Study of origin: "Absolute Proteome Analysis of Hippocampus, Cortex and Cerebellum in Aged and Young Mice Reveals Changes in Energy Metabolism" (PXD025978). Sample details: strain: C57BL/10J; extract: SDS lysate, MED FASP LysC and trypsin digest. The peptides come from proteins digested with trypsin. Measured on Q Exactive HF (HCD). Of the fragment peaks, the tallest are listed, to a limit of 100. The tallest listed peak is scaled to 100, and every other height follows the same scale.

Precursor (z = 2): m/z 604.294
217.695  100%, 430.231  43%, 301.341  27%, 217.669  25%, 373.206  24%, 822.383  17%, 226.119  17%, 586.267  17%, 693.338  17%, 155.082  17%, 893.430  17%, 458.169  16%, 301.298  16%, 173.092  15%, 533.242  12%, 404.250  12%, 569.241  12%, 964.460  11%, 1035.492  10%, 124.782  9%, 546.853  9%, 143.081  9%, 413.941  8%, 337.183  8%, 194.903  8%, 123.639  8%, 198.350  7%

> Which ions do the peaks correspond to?
- b2-H2O, 155.082
- b2, 173.092
- b3-H2O, 226.119
- y4, 404.250
- y7, 693.338
- y8, 822.383
- y9, 893.430
- y10, 964.460
- y11, 1035.492

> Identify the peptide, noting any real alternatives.
ATAAAESSDGSIK 0.99